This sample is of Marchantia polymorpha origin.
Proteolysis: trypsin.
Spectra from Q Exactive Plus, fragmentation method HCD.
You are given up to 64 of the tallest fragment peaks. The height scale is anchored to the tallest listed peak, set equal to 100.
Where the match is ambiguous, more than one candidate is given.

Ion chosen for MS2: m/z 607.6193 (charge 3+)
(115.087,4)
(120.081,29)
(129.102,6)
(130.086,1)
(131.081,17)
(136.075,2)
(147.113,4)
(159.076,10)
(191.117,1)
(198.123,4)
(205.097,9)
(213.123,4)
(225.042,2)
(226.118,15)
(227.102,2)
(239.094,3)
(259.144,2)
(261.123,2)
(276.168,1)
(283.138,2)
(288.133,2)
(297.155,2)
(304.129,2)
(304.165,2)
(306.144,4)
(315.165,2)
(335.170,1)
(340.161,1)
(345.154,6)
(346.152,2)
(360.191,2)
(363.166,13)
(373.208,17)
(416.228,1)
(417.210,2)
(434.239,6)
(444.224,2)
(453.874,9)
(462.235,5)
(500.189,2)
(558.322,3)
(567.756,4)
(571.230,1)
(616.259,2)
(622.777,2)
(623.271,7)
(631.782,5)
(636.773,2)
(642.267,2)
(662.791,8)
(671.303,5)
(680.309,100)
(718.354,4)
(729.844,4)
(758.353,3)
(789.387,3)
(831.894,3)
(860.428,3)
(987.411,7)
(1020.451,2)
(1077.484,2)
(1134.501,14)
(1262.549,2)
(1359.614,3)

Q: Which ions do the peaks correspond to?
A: y1 +K 147.11, y3 +PE 373.21, y5 +GK 558.32, y6 +C(cam) 718.35, y7 +A 789.39, y8 +A 860.43, y9 +C(cam) 1020.45, y10 +G 1077.48, y11 +G 1134.50, y11^2 567.76, y12 +Q 1262.55, y12^2 631.78, y13 +P 1359.61, y13^2 680.31, y14^2 +V 729.84, y15^2 +G 758.35, y16^2 +F 831.89, b2 +SA 159.08, b3 +F 306.14, b4 +G 363.17, b5 +V 462.24, y1-18 129.10, y1-17 130.09, y12-18^2 622.78, y12-17^2 623.27, y13-18^2 671.30, b3-18 288.13, b4-18 345.15, b5-18 444.22, a2 131.08, a4 335.17, a5 434.24, internal PQ-28 198.12, internal FG 205.10, internal PQ 226.12, internal PE 227.10, internal PQG 283.14, internal FGV 304.17, internal PQGG 340.16, internal C(cam)GK 346.15, internal PQGGC(cam) 500.19, internal PQGGC(cam)A 571.23, Imm-F 120.08

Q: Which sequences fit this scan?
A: SAFGVPQGGC(cam)AAC(cam)GKPEK [firm, 99%]

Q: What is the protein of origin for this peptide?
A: Uncharacterized protein (AXG93_1024s1090, A0A176VPW9), residues 82 to 99; number of other genes with the same peptide: 1.